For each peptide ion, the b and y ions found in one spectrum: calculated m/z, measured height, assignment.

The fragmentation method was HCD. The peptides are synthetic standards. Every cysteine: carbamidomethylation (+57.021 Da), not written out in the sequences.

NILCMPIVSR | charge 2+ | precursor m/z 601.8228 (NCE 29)
175.12 2 y1
228.13 42 b2
262.15 4 y2
341.22 17 b3
361.22 3 y3
431.72 4 y7^2
474.30 1 y4
488.26 7 y8^2
501.25 4 b4
571.36 46 y5
632.29 1 b5
702.40 29 y6
862.43 77 y7
975.51 100 y8

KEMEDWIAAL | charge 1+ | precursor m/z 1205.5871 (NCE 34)
132.10 1 y1
203.14 3 y2
258.14 22 b2
274.18 3 y3
389.19 25 b3
518.23 48 b4
633.25 100 b5
819.33 90 b6
932.42 79 b7
1003.46 44 b8
1074.49 31 b9

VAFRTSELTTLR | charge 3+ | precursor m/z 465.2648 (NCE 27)
171.11 10 b2
175.12 5 y1
195.13 1 y3^2
237.64 1 b4^2
245.65 1 y4^2
288.17 1 b5^2
288.20 3 y2
302.19 1 y5^2
331.68 1 b6^2
389.25 9 y3
396.21 1 b7^2
452.75 1 b8^2
474.28 1 b4
490.30 21 y4
503.27 1 b9^2
538.81 3 y9^2
603.38 8 y5
612.34 94 y10^2
647.86 100 y11^2
662.36 1 b6
732.43 2 y6
791.40 13 b7
819.46 1 y7
904.49 2 b8
920.50 2 y8